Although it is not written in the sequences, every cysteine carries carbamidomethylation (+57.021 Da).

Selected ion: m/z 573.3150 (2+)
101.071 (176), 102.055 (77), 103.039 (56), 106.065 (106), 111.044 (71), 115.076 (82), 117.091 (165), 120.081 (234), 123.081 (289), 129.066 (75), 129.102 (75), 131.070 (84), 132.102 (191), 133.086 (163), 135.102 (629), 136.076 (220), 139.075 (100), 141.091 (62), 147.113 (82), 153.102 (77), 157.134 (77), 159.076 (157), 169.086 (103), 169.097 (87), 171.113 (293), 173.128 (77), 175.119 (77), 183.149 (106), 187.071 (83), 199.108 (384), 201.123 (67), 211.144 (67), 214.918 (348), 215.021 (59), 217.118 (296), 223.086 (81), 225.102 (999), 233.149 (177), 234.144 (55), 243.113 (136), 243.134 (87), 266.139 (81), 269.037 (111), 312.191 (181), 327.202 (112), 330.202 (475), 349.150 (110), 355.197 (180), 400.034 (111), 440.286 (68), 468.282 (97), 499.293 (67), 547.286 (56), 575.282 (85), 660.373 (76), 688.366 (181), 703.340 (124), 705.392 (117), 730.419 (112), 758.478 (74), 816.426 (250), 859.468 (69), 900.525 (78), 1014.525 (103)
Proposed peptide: IPSAVGYQPTL (99%)
Molecular formula: C53H84N12O16 | Precursor mass error: +2.3 ppm | Share of listed intensity explained: 28% | Backbone bonds with an ion: 6 of 10 | Protein's organism: Homo sapiens
Ions assigned:
y1: 132.10
y2: 233.15
y3: 330.20
b2: 211.14
b5: 468.28
b7: 688.37
b8: 816.43
b10: 1014.53
y3-18: 312.19
a2: 183.15
a5: 440.29
a7: 660.37
GYQ internal: 349.15
PSAV internal: 355.20
PSAVGY internal: 575.28
immonium Q: 101.07
immonium Y: 136.08

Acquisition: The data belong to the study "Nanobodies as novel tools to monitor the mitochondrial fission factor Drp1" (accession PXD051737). Organism of origin: Homo sapiens. Sample details: strain: U2OS; material: cell lysate pull-down (bound fraction); extract: nanotrap immunoprecipitation. Enzyme: trypsin. Which instrument? Q Exactive HF. Fragments with a clear isotope pattern were recalculated as singly charged ions.